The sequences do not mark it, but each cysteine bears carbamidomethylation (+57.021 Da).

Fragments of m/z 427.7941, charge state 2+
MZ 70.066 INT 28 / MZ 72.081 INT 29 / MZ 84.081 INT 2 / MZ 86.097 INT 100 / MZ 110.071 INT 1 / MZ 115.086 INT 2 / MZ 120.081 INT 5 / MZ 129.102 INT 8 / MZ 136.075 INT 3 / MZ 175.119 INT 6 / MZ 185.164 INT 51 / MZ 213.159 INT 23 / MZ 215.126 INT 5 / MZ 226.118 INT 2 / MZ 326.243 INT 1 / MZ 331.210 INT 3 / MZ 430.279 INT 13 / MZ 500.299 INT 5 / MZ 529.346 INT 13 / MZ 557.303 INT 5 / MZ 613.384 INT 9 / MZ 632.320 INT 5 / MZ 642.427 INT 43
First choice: VILVVGVR
Confidence: 99%
PTMs: none
Molecular formula: C40H75N11O9
Theoretical neutral mass: 853.5749 Da
Error: -1.5 ppm
Intensity explained: 78%
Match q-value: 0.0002
Observed mass: 853.574 Da
Matched peaks:
175.119,y_1
331.210,y_3
430.279,y_4
529.346,y_5
642.427,y_6
213.159,b_2
326.243,b_3
185.164,a_2
72.081,imm(V)
86.097,imm(L/I)

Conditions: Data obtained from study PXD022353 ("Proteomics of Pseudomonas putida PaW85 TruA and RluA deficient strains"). Species sampled: Pseudomonas putida KT2440. Sample details: strain: PaW85 (KT2440 isogenic); material: whole cells; genotype: rluA deletion; medium: M9 glucose + casamino acids; time: mid-log phase. The proteins had been digested by trypsin. The instrument in this experiment was LTQ Orbitrap XL.